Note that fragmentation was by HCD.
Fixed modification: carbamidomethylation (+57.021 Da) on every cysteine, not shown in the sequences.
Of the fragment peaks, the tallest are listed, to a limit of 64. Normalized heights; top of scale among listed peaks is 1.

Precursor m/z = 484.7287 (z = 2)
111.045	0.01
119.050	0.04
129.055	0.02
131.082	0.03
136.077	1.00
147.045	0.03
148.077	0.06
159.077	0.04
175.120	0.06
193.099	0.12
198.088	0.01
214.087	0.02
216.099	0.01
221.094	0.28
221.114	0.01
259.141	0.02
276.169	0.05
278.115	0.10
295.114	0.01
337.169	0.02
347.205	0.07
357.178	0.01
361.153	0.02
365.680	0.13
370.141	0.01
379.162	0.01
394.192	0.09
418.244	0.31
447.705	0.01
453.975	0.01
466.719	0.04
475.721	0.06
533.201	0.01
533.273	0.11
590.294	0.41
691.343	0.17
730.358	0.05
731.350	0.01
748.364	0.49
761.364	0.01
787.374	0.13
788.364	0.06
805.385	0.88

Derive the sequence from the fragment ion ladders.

The precursor at m/z 484.7287 with charge 2+ has a neutral mass of 967.443 Da.

The y ions, taken from the C-terminus, build up from water plus a proton (19.018):
y1 175.120: +156.102 = R
y2 276.169: +101.049 = T
y3 347.205: +71.036 = A
y4 418.244: +71.039 = A
y5 533.273: +115.029 = D
y6 590.294: +57.021 = G
y7 691.343: +101.049 = T
y8 748.364: +57.021 = G
y9 805.385: +57.021 = G
Delta (MH+ - last y): 163.07 = Y

The b ions, taken from the N-terminus, build up from a proton (1.007):
b2 221.094: +220.087 = a gap (could be G + Y, in either order)
b3 278.115: +57.021 = G
b4 379.162: +101.047 = T

Assigned peptide YGGTGDAATR, theoretical mass 967.436 Da.

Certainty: 99%
Peaks accounted for: 131.082 -> internal-GT-CO, 136.077 -> immonium Y, 159.077 -> internal-GT, 175.120 -> y1, 193.099 -> a2, 198.088 -> internal-GGT-H2O, 216.099 -> internal-GGT, 221.094 -> b2, 259.141 -> y2-NH3, 276.169 -> y2, 278.115 -> b3, 337.169 -> y7-H2O^2, 347.205 -> y3, 361.153 -> b4-H2O, 365.680 -> y8-H2O^2, 379.162 -> b4, 394.192 -> y9-H2O^2, 418.244 -> y4, 475.721 -> parent-H2O^2, 533.201 -> b6-H2O, 533.273 -> y5, 590.294 -> y6, 691.343 -> y7, 730.358 -> y8-H2O, 748.364 -> y8, 787.374 -> y9-H2O, 788.364 -> y9-NH3, 805.385 -> y9